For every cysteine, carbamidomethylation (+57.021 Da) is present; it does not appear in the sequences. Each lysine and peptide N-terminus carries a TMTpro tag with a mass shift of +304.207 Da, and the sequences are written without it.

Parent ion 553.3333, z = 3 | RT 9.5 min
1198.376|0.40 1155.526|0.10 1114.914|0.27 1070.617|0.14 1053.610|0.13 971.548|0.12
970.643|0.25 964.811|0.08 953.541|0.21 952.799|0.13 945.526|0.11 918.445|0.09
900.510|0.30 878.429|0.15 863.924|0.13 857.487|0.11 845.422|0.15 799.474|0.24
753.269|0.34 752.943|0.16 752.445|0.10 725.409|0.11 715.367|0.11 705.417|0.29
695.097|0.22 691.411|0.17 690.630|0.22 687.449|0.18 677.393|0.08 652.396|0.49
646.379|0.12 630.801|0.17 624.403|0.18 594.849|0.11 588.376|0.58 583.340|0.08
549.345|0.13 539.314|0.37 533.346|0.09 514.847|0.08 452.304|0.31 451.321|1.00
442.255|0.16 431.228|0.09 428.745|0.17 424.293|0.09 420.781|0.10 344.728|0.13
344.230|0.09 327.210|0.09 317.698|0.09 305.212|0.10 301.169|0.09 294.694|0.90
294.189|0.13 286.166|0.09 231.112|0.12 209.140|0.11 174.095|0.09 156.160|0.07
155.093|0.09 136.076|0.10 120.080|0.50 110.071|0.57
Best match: FSLFTAVHK
Estimated probability: 99%
Alternatives: none found
PTMs: only the fixed ones; Calculated monoisotopic mass: 1656.9849 Da; Precursor mass error: -4.1 ppm; Share of listed intensity explained: 48%; Bonds covered: 7 of 8; Protein's organism: Homo sapiens; Stretches of unproven order: F1-S2
Ions assigned:
110.07,imm(H)
120.08,imm(F)
294.69,y2++
305.21,tag ion
344.23,y3++
424.29,a1
451.32,y1
539.31,b2
588.38,y2
594.85,y8-H2O++
624.40,a3
652.40,b3
687.45,y3
799.47,b4
900.51,b5
953.54,b6-H2O
971.55,b6
1070.62,b7

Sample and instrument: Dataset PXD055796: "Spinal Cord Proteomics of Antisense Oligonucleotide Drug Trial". Sample origin: Homo sapiens. Sample details: run type: fraction series; material: spinal cord tissue; extract: high-pH reversed-phase peptide fraction; fraction: 54. Cleavage enzyme: trypsin. Spectra from Orbitrap Astral, fragmentation method HCD.